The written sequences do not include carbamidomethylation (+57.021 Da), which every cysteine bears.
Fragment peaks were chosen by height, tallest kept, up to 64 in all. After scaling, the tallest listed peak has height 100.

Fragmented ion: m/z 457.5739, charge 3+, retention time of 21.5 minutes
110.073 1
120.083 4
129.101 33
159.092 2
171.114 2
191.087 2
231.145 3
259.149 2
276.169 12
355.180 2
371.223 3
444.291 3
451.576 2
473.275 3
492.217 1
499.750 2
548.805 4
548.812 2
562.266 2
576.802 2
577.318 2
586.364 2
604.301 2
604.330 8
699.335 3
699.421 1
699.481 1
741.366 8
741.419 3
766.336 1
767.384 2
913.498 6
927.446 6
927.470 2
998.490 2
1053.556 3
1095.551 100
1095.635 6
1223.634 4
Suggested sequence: FKPAWHCIVGR
Confidence in the match: 0.99
Alternatives: -
Formula: C64H95N19O13S
Calculated mass: 1369.7077 Da
Error: -5.7 ppm
Cleavages seen: 7 of 10
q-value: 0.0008
Residues the ladder does not order: I8-R11
Fragment annotation: 110.073 is Imm-H, 120.083 is Imm-F, 159.092 is Imm-W, 259.149 is b2-NH3, 276.169 is b2, 355.180 is PAW internal, 444.291 is y4, 451.576 is precursor-H2O+++, 499.750 is y8++, 604.330 is y5, 741.366 is y6, 767.384 is b6, 927.446 is b7, 927.470 is y7, 998.490 is y8, 1095.551 is y9, 1223.634 is y10

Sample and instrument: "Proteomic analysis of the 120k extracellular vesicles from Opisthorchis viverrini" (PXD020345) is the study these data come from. The material is from Opisthorchis viverrini. enzyme=trypsin. Run on TripleTOF 6600.